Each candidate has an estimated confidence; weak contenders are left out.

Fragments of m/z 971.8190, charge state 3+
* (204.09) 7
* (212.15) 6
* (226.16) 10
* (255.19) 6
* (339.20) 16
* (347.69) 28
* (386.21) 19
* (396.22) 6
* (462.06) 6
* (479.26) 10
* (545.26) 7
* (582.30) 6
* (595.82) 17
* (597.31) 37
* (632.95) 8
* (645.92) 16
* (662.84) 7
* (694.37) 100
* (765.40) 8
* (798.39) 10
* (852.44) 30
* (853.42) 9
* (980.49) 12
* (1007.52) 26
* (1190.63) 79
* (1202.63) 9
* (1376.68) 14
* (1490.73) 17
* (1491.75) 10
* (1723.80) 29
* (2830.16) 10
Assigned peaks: 226.16 -> internal-PK, 339.20 -> internal-PLQ, 347.69 -> y6++, 386.21 -> y3, 582.30 -> b6, 595.82 -> y11++, 597.31 -> y5, 662.84 -> b12++, 694.37 -> y6, 765.40 -> y7, 852.44 -> y8, 853.42 -> b16-H2O++, 980.49 -> y9, 1007.52 -> b10, 1190.63 -> y11, 1376.68 -> y13, 1490.73 -> y14, 1723.80 -> b16
Proposed peptides:
  ANGNPKPTVQWMVNGEPLQSAPPNPNR, probability 90%
Modified residues: none
Monoisotopic mass: 2912.4352 Da
Mass error: +0.0 ppm
Matched intensity: 81%
Backbone bonds with an ion: 12 of 26
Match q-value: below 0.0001
Species: Mus musculus

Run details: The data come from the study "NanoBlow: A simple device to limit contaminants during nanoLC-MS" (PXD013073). Sample source (organism): Mus musculus. The sample: material: brain tryptic digest; dose: 100 ng peptide injected. Proteolytic enzyme: trypsin. Instrument: Q Exactive, HCD.